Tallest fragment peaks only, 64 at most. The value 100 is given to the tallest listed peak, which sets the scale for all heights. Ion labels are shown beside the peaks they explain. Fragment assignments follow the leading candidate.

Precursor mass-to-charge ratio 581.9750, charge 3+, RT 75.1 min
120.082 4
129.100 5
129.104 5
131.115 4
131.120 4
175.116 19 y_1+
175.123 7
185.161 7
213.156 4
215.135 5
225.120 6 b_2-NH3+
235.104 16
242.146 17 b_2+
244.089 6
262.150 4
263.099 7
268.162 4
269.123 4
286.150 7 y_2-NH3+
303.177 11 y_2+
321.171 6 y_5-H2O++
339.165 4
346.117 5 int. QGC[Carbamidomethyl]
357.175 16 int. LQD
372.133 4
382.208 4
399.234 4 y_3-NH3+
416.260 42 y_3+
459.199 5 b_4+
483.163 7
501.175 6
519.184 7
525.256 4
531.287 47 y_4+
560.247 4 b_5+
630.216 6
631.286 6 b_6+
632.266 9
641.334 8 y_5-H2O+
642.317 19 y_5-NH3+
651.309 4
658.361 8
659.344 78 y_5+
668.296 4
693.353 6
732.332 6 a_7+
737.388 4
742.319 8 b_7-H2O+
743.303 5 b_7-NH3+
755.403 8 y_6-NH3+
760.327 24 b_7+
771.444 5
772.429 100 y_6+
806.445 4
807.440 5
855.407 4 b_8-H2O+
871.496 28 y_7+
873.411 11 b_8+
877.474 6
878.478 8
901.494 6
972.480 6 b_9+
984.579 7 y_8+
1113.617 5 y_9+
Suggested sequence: LQGC[Carbamidomethyl]TAELVLQDLQR
How sure: very strong, 99%
Molecular formula: C73H126N22O25S
Precursor mass error: +2.7 ppm
Backbone bonds with an ion: 12 of 14
Organism: Homo sapiens

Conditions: Sample source (organism): Homo sapiens. Conditions of this sample: clinical group: histologically normal; time: adult; material: heart; extract: SDS-PAGE gel protein fractionation; method: gel fractionation, LTQ Orbitrap Elite; fraction: 04. Digestion protease: trypsin. Fragmentation was done with HCD.